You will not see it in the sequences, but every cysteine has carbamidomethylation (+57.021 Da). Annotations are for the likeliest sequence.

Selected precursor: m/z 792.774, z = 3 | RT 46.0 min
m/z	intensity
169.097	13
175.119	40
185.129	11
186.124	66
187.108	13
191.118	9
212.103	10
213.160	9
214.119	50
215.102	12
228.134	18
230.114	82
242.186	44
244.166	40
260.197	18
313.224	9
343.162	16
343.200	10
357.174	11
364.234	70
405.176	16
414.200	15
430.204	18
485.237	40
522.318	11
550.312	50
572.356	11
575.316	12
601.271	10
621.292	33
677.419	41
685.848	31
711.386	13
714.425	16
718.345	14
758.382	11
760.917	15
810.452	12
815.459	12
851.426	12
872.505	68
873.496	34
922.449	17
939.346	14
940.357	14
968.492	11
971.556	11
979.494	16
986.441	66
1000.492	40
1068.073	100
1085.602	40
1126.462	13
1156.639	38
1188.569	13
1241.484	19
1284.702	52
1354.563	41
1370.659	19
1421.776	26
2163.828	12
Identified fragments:
* 175.119 = y1 +R
* 572.356 = y5
* 714.425 = y7 +AA
* 815.459 = y8 +T
* 872.505 = y9 +G
* 971.556 = y10 +V
* 1085.602 = y12 +GG
* 1156.639 = y13 +A
* 1284.702 = y15 +GA
* 1421.776 = y16 +H
* 711.386 = y16^2
* 760.917 = y17^2 +V
* 810.452 = y18^2 +V
* 1068.073 = y23^2
* 242.186 = b2 +LK
* 313.224 = b3 +A
* 575.316 = b11^2
* 212.103 = internal-GTA-H2O
* 214.119 = internal-GGV
* 230.114 = internal-GTA
* 343.200 = internal-TAAV
Sequences that fit:
1. LKAEESVVVHGAAGGVGTAAVQVAR, 99%
Calculated mass: 2375.2921 Da; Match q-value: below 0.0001; Protein: Oxidoreductase, zinc-binding dehydrogenase family (MXAN_6107, Q1CZD1); Protein positions: 136-160; Taxon: Myxococcus xanthus; Precursor neutral mass: 2375.300 Da; Stretches of unproven order: L1-K2, E4-V7, V21-A24

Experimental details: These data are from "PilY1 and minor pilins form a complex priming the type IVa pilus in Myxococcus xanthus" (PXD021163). The sample was sourced from Myxococcus xanthus DK 1622. Conditions of this sample: strain: DK1622 derivative. Proteins were proteolysed with trypsin. Data were collected on Q Exactive.